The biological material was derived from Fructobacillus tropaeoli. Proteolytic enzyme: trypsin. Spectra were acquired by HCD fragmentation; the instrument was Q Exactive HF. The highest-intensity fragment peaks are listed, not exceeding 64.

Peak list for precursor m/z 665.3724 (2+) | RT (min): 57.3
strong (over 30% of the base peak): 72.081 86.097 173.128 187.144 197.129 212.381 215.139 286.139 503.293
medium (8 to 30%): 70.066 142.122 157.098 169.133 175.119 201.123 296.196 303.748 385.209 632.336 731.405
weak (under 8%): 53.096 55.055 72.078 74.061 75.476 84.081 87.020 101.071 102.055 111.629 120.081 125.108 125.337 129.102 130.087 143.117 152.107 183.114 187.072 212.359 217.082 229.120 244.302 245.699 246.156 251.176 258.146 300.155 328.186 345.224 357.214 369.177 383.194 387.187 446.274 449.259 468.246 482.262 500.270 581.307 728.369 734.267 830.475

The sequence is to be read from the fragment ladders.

For precursor m/z 665.3724 and charge 2+: neutral mass 1328.730 Da.

y series, read from the C-terminus, starting from water plus a proton (19.018):
y1 175.119: +156.101 = R
y2 246.156: +71.037 = A
y3 345.224: +99.068 = V
y4 446.274: +101.050 = T
y5 503.293: +57.019 = G
y6 632.336: +129.043 = E
y7 731.405: +99.069 = V
y8 830.475: +99.070 = V
Step from the last y ion to MH+: 499.26 = a stretch of undetermined residues

The b ions, taken from the N-terminus, build up from a proton (1.007):
b2 215.139: +214.132 = tentatively L/I + T, order unknown
b 500.270: +285.131 = tentatively E + R, or V + W, order unknown

Result: (214.132 Da)(285.131 Da)VVEGTVAR, incomplete where a mass is shown.

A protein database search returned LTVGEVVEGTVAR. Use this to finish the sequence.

- LT: calculated 214.132, observed 214.132
- VGE: calculated 285.132, observed 285.131
Its calculated mass is 1328.730 Da, and the precursor gives 1328.730.

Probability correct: 99%
Marked peaks: 72.081 Imm-V | 74.061 Imm-T | 86.097 Imm-L/I | 102.055 Imm-E | 129.102 internal-VG-CO | 157.098 internal-VG | 173.128 internal-TV-CO | 175.119 y1 | 183.114 internal-TV-H2O | 187.072 internal-GE | 187.144 a2 | 197.129 b2-H2O | 201.123 internal-TV | 215.139 b2 | 229.120 internal-EV | 246.156 y2 | 258.146 internal-TVG | 286.139 internal-VGE | 296.196 b3-H2O | 328.186 internal-EVV | 345.224 y3 | 385.209 internal-VGEV | 387.187 internal-TVGE | 446.274 y4 | 482.262 b5-H2O | 500.270 b5 | 503.293 y5 | 632.336 y6 | 731.405 y7 | 830.475 y8